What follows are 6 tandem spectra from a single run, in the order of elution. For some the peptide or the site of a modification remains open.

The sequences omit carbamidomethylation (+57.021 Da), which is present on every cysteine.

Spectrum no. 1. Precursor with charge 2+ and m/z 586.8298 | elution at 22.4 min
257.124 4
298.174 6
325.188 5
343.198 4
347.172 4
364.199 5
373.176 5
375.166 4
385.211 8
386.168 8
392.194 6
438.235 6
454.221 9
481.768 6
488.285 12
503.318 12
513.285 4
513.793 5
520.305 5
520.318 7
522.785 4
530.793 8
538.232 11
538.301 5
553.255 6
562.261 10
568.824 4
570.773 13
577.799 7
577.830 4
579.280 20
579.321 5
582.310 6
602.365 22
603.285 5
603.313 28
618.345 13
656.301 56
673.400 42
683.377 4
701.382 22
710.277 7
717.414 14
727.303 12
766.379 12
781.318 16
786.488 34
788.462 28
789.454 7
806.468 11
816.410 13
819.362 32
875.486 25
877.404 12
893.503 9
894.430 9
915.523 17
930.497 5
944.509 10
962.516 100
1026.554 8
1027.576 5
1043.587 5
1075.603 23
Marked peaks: 503.32 [y4]; 618.35 [y5 +D]; 717.41 [y6 +V]; 788.46 [y7 +A]; 875.49 [y8 +S]; 962.52 [y9 +S]; 481.77 [y9(2+)]; 1075.60 [y10 +I]; 538.30 [y10(2+)]; 298.17 [b3 +PIS]; 385.21 [b4 +S]; 1026.55 [b10]; 944.51 [y9-H2O]; 438.24 [b5-H2O]; 893.50 [b9-H2O]; 577.83 [precursor-H2O(2+)]; 343.20 [internal-VDK]
Possible identities:
1. PISSAVDKLDK (confidence 0.99)
Modifications: none
Chemical formula: C51H89N13O18
Precursor neutral mass: 1171.645 Da
Stretches of unproven order: K8-D10

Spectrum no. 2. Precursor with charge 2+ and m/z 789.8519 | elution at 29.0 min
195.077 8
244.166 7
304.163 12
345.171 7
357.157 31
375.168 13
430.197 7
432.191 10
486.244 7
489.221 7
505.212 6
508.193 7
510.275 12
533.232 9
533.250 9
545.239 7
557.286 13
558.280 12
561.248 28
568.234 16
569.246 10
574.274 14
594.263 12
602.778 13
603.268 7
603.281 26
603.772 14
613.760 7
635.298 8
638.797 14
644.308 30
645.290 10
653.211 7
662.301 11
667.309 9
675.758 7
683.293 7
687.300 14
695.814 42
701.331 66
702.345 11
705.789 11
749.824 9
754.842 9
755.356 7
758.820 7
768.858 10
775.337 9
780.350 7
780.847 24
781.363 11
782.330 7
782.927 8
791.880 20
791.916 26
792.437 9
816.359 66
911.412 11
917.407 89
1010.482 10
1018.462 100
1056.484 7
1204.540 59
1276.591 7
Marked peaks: no assignments
Possible identities: unidentified
Precursor neutral mass: 1577.689 Da

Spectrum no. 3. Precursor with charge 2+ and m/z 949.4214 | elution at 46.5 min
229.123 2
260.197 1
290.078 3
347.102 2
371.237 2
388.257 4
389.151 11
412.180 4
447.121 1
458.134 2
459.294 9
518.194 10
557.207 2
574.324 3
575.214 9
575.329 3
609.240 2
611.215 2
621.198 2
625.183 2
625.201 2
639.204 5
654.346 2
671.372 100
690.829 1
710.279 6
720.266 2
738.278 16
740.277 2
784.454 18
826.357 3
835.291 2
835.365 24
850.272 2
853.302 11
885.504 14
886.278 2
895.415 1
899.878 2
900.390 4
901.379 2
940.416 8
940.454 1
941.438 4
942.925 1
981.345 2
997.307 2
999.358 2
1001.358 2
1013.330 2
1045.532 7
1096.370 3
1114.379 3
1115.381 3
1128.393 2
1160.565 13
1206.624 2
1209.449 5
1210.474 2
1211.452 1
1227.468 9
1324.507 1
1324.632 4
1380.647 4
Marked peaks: 260.20 [y2 +IK]; 388.26 [y3 +Q]; 459.29 [y4 +A]; 574.32 [y5 +D]; 671.37 [y6 +P]; 784.45 [y7 +L]; 885.50 [y8 +T]; 1045.53 [y9 +C]; 1160.57 [y10 +D]; 1380.65 [y12 +GY]; 690.83 [y12(2+)]; 835.37 [y14(2+) +CE]; 899.88 [y15(2+) +E]; 389.15 [b3 +VEC]; 518.19 [b4 +E]; 575.21 [b5 +G]; 738.28 [b6 +Y]; 853.30 [b7 +D]; 1013.33 [b8 +C]; 1114.38 [b9 +T]; 1227.47 [b10 +L]; 1324.51 [b11 +P]; 654.35 [y6-NH3]; 826.36 [y14-H2O(2+)]; 557.21 [b5-H2O]; 720.27 [b6-H2O]; 835.29 [b7-H2O]; 1096.37 [b9-H2O]; 1209.45 [b10-H2O]; 710.28 [a6]; 940.42 [precursor-H2O(2+)]; 290.08 [internal-EC]; 347.10 [internal-CEG]; 1115.38 [b9 iso1]
Possible identities:
1. VECEGYDCTLPDAQIK (confidence 0.75)
Precursor neutral mass: 1896.828 Da

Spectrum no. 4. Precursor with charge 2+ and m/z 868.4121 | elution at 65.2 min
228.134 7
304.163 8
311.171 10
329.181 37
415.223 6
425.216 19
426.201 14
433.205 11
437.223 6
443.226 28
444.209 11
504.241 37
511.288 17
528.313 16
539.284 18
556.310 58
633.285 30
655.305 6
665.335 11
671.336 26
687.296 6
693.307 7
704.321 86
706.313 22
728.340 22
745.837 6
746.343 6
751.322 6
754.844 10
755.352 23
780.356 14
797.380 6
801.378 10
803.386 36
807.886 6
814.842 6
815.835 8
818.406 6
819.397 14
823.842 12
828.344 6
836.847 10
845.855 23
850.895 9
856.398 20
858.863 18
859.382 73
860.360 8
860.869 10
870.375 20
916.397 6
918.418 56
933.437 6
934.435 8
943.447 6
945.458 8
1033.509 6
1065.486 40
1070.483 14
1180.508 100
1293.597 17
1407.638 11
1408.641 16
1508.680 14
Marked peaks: 304.16 [y2 +ER]; 433.21 [y3 +E]; 504.24 [y4 +A]; 633.29 [y5 +E]; 704.32 [y6 +A]; 803.39 [y7 +V]; 918.42 [y8 +D]; 1065.49 [y9 +F]; 1180.51 [y10 +D]; 1293.60 [y11 +I]; 1407.64 [y12 +N]; 1508.68 [y13 +T]; 754.84 [y13(2+)]; 228.13 [b2 +NL]; 329.18 [b3 +T]; 443.23 [b4 +N]; 556.31 [b5 +I]; 671.34 [b6 +D]; 818.41 [b7 +F]; 933.44 [b8 +D]; 687.30 [y6-NH3]; 745.84 [y13-H2O(2+)]; 311.17 [b3-H2O]; 425.22 [b4-H2O]; 426.20 [b4-NH3]; 539.28 [b5-NH3]; 801.38 [b7-NH3]; 916.40 [b8-NH3]; 528.31 [a5]; 444.21 [internal-TNID]; 746.34 [y13-H2O(2+) iso1]; 1408.64 [y12 iso1]
Possible identities:
1. NLTNIDFDVAEAEER (confidence 0.75)
Precursor neutral mass: 1734.810 Da

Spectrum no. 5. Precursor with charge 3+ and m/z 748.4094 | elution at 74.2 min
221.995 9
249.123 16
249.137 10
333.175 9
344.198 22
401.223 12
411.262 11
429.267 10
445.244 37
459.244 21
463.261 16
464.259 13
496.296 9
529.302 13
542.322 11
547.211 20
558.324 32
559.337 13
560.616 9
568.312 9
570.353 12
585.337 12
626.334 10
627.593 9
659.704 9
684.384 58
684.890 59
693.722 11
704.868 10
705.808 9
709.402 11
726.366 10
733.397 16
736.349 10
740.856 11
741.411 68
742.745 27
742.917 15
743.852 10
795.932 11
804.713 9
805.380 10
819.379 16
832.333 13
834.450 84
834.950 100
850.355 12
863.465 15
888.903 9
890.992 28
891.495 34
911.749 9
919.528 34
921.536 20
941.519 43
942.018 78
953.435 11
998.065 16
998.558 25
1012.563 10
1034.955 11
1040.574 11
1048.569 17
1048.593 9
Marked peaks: 459.24 [y3 +HFR]; 585.34 [y9(2+)]; 684.38 [y11(2+) +PT]; 741.41 [y12(2+) +N]; 834.45 [y13(2+) +W]; 890.99 [y14(2+) +L]; 941.52 [y15(2+) +T]; 998.07 [y16(2+) +L]; 1048.57 [y17(2+) +T]; 249.12 [b2 +FT]; 463.26 [b4 +LT]; 344.20 [b3-H2O]; 445.24 [b4-H2O]; 558.32 [b5-H2O]; 742.75 [precursor-NH3(3+)]; 401.22 [internal-TLW]; 684.89 [y11(2+) iso1]; 834.95 [y13(2+) iso1]; 891.50 [y14(2+) iso1]; 942.02 [y15(2+) iso1]; 998.56 [y16(2+) iso1]
Possible identities:
1. FTLTLWNPTTQP(+15.99)VLRHFR (confidence 0.45)
2. FTLTLWNPTTQPVLRH(+15.99)FR (confidence 0.20)
3. FTLTLWNP(+15.99)TTQPVLRHFR (confidence 0.05)
Precursor neutral mass: 2242.206 Da

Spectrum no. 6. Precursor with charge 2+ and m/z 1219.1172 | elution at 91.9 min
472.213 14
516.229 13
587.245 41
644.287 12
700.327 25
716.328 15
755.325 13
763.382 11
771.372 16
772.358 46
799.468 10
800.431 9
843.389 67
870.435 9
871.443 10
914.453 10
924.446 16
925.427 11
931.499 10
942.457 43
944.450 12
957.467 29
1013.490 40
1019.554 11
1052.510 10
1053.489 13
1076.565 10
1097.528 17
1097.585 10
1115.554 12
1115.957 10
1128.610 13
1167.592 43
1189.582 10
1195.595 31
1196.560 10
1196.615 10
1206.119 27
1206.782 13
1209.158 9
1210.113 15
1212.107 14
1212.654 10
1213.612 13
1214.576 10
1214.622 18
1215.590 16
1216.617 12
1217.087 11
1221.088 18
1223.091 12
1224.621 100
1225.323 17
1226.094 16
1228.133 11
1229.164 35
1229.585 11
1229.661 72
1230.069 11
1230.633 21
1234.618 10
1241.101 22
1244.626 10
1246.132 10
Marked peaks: 472.21 [y5]; 587.25 [y6 +D]; 700.33 [y7 +I]; 771.37 [y8 +A]; 870.44 [y9 +V]; 957.47 [y10 +S]; 1167.59 [y12 +PI]; 1224.62 [y13 +G]; 516.23 [b5]; 644.29 [b6 +Q]; 772.36 [b7 +Q]; 843.39 [b8 +A]; 942.46 [b9 +V]; 1013.49 [b10 +A]; 1213.61 [b12 +TV]; 755.33 [b7-NH3]; 924.45 [b9-H2O]; 925.43 [b9-NH3]; 1097.53 [b11-NH3]; 1195.60 [b12-H2O]; 1196.56 [b12-NH3]; 1210.11 [precursor-H2O(2+)]; 1214.62 [b12 iso1]
Possible identities:
1. DESALQQAVATVGPISVAIDAGHTS (confidence 0.99)
Modifications: none
Chemical formula: C103H169N29O39
Precursor neutral mass: 2436.220 Da
Stretches of unproven order: D1-L5, T11-V12, P14-I15, A21-S25

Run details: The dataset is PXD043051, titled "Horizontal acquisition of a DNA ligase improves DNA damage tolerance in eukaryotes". The biological material was derived from Adineta vaga. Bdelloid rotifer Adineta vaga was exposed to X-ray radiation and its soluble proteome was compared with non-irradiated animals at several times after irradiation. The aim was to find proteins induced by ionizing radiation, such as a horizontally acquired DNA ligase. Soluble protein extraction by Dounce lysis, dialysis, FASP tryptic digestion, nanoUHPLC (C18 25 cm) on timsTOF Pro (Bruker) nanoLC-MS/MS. The sample: material: whole animal soluble protein extract. Proteolysis was carried out with trypsin. Spectrometer: timsTOF Pro.